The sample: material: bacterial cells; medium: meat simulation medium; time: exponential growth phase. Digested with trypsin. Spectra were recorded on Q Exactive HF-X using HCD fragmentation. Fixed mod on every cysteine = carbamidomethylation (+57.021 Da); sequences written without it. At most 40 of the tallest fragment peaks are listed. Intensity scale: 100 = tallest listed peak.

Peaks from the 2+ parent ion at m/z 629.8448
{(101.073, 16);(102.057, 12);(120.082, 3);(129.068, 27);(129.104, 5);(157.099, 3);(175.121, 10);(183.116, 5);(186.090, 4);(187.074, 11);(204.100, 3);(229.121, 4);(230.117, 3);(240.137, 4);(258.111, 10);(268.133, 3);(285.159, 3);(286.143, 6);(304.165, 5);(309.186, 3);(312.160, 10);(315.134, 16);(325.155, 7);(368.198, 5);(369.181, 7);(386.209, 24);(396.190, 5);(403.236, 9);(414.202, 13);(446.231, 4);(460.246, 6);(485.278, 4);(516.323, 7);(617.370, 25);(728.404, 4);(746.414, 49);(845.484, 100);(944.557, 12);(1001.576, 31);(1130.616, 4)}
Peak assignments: 175.121 y1, 304.165 y2, 403.236 y3, 516.323 y4, 617.370 y5, 746.414 y6, 845.484 y7, 944.557 y8, 1001.576 y9, 1130.616 y10, 129.068 b2, 258.111 b3, 315.134 b4, 414.202 b5, 386.209 y3-NH3, 728.404 y6-H2O, 396.190 b5-H2O, 101.073 a2, 230.117 a3, 129.104 int GV-CO, 157.099 int GV, 187.074 int EG, 229.121 int VE, 268.133 int EGV-H2O, 286.143 int EGV, 102.057 Imm-E
Proposed peptide: GAEGVVETIVER
Certainty: high
Modifications: none
Formula: C53H91N15O20
Monoisotopic mass: 1257.6565 Da
Protein match: Ribonuclease R (rnr, A0AAW9JXW4)
Protein's organism: Carnobacterium maltaromaticum
Measured neutral mass: 1257.675 Da
Order taken from the database: G1-A2